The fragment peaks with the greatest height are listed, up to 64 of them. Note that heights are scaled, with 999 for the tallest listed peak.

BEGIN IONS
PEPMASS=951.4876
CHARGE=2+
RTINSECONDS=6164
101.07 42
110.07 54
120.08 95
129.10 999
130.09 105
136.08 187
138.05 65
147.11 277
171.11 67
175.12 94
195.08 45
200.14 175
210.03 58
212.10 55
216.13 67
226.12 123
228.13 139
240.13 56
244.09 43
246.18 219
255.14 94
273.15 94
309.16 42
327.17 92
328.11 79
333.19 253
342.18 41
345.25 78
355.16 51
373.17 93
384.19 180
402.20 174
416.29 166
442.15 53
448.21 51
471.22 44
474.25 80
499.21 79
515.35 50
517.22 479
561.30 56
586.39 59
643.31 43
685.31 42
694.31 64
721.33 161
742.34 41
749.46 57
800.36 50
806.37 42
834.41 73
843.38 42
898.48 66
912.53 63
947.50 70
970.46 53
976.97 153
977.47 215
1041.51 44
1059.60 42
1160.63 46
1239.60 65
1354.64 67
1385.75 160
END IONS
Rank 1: GSKEDPQTFYYAVAVVK
Conf.: firm
Mods: none | Molecular formula: C88H132N20O27 | Monoisotopic mass: 1900.9571 Da | Mass error: +1.9 ppm | Intensity explained: 64% | Bonds covered: 13 of 16 | From protein: Serotransferrin (TF, P02787) | Residues: 105-121 | Stretches of unproven order: G1-K3, P6-Q7
Fragment annotation:
- 129.10: y1-H2O
- 517.22: b5
- 147.11: y1
- 246.18: y2
- 136.08: Y immonium
- 384.19: b4-H2O
- 402.20: b4
- 416.29: y4
- 1385.75: y12
- 226.12: PQ internal
- 130.09: y1-NH3
- 120.08: F immonium
- 255.14: b3-H2O
- 273.15: b3
- 373.17: KED internal
- 327.17: PQT internal
- 499.21: b5-H2O
- 345.25: y3
- 216.13: SK internal
- 171.11: AV internal
- 694.31: b12^2+
- 912.53: y8
- 586.39: y6
- 749.46: y7
- 355.16: KED-H2O internal
- 515.35: y5
- 800.36: PQTFYY internal
- 1160.63: y10
- 101.07: Q immonium
- 1059.60: y9
- 309.16: PQT-H2O internal
- 843.38: b8
- 685.31: b12-H2O^2+
- 742.34: b7

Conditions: Biological source: Homo sapiens. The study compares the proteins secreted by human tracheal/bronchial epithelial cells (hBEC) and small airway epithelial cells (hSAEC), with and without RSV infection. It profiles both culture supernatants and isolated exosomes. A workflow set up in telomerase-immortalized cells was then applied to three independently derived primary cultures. Dissociation method: HCD.